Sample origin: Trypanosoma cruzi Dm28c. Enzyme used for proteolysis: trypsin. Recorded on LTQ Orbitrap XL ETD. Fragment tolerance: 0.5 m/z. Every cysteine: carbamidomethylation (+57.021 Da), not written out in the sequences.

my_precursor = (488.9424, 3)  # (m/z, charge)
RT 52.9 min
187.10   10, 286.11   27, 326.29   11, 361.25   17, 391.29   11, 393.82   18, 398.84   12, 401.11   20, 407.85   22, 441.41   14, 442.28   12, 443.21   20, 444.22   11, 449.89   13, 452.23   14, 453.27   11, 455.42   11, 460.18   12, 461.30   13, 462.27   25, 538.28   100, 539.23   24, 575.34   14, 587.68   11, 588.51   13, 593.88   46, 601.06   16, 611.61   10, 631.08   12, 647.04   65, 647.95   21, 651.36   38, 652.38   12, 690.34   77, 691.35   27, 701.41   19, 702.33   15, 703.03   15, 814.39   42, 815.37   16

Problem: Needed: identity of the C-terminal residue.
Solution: Lysine [K].

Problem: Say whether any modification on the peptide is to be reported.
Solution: No modifications to list.

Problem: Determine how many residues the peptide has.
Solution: Its length is 13 residues.

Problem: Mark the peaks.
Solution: y5^2+ (326.29); y3 (391.29); b8-H2O^2+ or y10^3+ (398.84); b8^2+ (407.85); b9-H2O^2+ (455.42); y4 (538.28); y4 M+1 (539.23); y11^2+ (647.04); y5 (651.36); y5 M+1 (652.38); b7 (701.41); b8 (814.39); b8 M+1 (815.37)

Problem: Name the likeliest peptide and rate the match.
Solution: ATVKGEDLIFIMK
Confidence: 0.99
Close rivals: none

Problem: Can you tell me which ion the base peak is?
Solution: The peak at m/z 538.28 is the ion y4, which here means the last 4 residues (FIMK), charge 1+.

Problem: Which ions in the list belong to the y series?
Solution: y3, y4, y5 and y11.

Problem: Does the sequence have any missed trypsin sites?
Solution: The missed-cleavage count is 1, with no cut after K4.

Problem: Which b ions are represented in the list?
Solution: b7 and b8.